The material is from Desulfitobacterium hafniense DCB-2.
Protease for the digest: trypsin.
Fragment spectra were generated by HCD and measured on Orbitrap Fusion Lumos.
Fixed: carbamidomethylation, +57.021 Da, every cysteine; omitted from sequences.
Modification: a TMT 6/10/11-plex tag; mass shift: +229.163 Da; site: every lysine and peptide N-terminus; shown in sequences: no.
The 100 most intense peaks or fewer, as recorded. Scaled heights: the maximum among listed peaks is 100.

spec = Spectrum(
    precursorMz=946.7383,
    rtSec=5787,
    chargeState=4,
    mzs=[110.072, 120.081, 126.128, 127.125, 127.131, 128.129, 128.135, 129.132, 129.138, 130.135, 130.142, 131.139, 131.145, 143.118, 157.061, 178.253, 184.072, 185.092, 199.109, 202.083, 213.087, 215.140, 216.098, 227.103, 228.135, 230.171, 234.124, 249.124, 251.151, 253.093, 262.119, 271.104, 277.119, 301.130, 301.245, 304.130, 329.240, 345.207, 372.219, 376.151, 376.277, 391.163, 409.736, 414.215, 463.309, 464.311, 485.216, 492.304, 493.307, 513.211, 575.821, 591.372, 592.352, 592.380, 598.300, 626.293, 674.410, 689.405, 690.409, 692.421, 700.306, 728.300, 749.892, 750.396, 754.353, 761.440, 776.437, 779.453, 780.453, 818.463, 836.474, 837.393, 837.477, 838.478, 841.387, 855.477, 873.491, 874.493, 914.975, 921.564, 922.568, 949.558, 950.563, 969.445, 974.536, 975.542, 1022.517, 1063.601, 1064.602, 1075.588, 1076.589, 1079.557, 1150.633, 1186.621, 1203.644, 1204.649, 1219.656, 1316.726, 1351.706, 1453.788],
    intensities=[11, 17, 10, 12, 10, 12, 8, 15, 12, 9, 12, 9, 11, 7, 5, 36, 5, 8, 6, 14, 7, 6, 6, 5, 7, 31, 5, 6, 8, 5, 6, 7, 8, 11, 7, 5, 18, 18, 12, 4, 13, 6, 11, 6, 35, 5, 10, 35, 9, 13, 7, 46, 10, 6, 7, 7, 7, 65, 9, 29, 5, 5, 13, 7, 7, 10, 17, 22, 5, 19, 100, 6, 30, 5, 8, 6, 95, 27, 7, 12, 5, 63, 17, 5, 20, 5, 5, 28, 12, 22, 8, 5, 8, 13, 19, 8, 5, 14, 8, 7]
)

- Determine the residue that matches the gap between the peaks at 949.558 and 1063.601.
  That is a gap of 114.043, so it matches asparagine (N) (residue mass 114.043).

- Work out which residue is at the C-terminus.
  The residue is lysine (K).

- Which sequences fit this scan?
  VYVTSGINSSNFEITNPDYHLQTTPSPESK - very high

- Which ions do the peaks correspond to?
  b(6): 836.474
y(6): 873.491
y(4): 689.405
b(7): 949.558
b(3): 591.372
y(2): 463.309
b(2): 492.304
whole tag: 230.171
b(6) 13C: 837.477
b(4): 692.421
b(8): 1063.601
y(6) 13C: 874.493
b(5): 779.453
y(8): 1075.588
y(7): 974.536
b(6)-H2O: 818.463
y(9): 1203.644
y(4) 2+: 345.207
b(1): 329.240
y(5): 776.437
b(7) 13C: 950.563
immonium F: 120.081
tag reporter: 129.132
y(10): 1316.726
NS internal: 202.083
PDYH internal: 513.211
y(9)-NH3: 1186.621
y(1): 376.277
tag reporter: 130.142
tag reporter: 129.138
a(7): 921.564
tag reporter: 128.129
tag reporter: 127.125
b(8) 13C: 1064.602
immonium H: 110.072
YH internal: 301.130
tag reporter: 131.145
tag reporter: 127.131
tag reporter: 126.128
y(3): 592.352
b(5)-H2O: 761.440
tag reporter: 130.135
tag reporter: 131.139
b(2) 13C: 493.307
y(4) 13C: 690.409
HL internal: 251.151
b(9): 1150.633
y(9) 13C: 1204.649
FE internal: 277.119
tag reporter: 128.135
PS internal: 185.092
b(11): 1351.706
y(8) 13C: 1076.589
y(14) 2+: 914.975
y(11): 1453.788
IN internal: 228.135
PDYHLQ internal: 754.353
a(1): 301.245
PDYHL internal: 626.293
PD internal: 213.087
b(4)-H2O: 674.410
IT internal: 215.140
YHL internal: 414.215
NFE internal: 391.163
FE-CO internal: 249.124
TN internal: 216.098
b(3) 13C: 592.380
y(6)-H2O: 855.477
TP internal: 199.109
NF internal: 262.119
y(2) 13C: 464.311
b(10)-H2O: 1219.656
y(16) 2+: 1022.517
y(7) 13C: 975.542
NF-CO internal: 234.124
b(5) 13C: 780.453
NS-H2O internal: 184.072
PE internal: 227.103
b(6) 13C2: 838.478
a(7) 13C: 922.568
PDY internal: 376.151